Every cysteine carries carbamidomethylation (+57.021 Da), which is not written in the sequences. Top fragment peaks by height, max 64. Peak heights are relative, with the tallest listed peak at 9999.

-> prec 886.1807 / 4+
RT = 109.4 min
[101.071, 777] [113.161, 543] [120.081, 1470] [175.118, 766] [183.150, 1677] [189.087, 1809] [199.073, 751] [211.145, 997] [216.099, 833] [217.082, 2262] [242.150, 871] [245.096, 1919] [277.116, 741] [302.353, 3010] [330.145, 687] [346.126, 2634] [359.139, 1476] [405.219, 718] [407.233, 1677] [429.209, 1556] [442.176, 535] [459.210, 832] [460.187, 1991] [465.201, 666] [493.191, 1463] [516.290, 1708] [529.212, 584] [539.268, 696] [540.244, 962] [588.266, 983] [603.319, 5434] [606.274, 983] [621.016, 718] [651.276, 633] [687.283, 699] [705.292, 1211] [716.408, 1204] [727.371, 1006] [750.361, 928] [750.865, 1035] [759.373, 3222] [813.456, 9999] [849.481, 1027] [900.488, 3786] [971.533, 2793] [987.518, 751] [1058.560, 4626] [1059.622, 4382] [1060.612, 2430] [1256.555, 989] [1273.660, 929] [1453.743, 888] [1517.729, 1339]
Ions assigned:
m/z 101.071: imm Q
m/z 120.081: imm F
m/z 175.118: y1
m/z 183.150: int PI-CO
m/z 189.087: a2
m/z 199.073: b2-H2O
m/z 211.145: int PI
m/z 216.099: int QS
m/z 217.082: b2
m/z 242.150: int LQ
m/z 245.096: int PM[+15.9949]
m/z 277.116: int EF
m/z 346.126: b3
m/z 359.139: int PM[+15.9949]N
m/z 407.233: y8²⁺
m/z 429.209: int SQNV
m/z 460.187: int PM[+15.9949]NT
m/z 465.201: a4
m/z 493.191: b4
m/z 516.290: y5
m/z 588.266: b5-H2O
m/z 603.319: y6
m/z 606.274: b5
m/z 716.408: y7
m/z 727.371: y15-CH4SO²⁺
m/z 750.361: y15-H2O²⁺
m/z 750.865: y15-NH3²⁺
m/z 759.373: y15²⁺
m/z 813.456: y8
m/z 900.488: y9
m/z 971.533: y10
m/z 1058.560: y11
m/z 1256.555: b11
m/z 1273.660: y13
m/z 1453.743: y15-CH4SO
m/z 1517.729: y15
Hits:
#1 SEEFLSDMFGILQSQNVVPM[+15.9949]NTSASPISGGNLR | 90%
Molecular formula: C151H241N41O53S2 | Error: +2.0 ppm | Explained intensity: 77% | Backbone bonds with an ion: 15 of 32 | Protein: Delta-1-pyrroline-5-carboxylate dehydrogenase, mitochondrial (PUT2, P07275) | Protein positions: 364-396 | Observed mass: 3540.694 Da | Residues whose order the peaks leave open: S1-E2, S6-I11, L12-V18, P19-M20, N21-T22, G29-L32

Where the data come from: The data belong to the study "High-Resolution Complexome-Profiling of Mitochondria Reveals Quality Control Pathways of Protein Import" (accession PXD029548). The sample derives from Saccharomyces cerevisiae. Complexome profiling of yeast mitochondria: digitonin-solubilised mitochondrial protein assemblies were separated by blue native gel electrophoresis, the gel lane was cryo-sliced into 0.3 mm slices and each slice was analysed by quantitative LC-MS to build abundance-mass profiles for the mitochondrial proteome. The profiles were used to find assemblies and quality-control factors at the protein import gate. Experimental condition: material: isolated mitochondria; extract: digitonin-solubilised protein complexes, blue native gel slice; fraction: gel slice 113. The enzyme used for digestion was trypsin. Instrument used: Orbitrap Exploris 480.